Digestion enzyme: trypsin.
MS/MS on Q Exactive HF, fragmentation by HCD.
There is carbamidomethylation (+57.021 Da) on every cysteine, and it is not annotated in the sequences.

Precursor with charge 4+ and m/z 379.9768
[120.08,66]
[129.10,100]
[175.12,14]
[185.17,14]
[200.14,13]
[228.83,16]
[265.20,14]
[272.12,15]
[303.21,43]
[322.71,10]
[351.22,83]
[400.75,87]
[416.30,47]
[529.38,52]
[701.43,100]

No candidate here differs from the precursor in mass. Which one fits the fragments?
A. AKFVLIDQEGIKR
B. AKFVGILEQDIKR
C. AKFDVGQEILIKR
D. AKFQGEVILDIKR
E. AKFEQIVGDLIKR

Which one? E, AKFEQIVGDLIKR. Matched fragment ions of the b and y series: 4 for A, 4 for B, 6 for C, 5 for D and 10 for E.

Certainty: 99%
Matched peaks: y1 175.12, y2 303.21, y3 416.30, y4 529.38, y4++ 265.20, y5++ 322.71, y6 701.43, y6++ 351.22, y7++ 400.75, b2 200.14, internal-VGD 272.12, Imm-F 120.08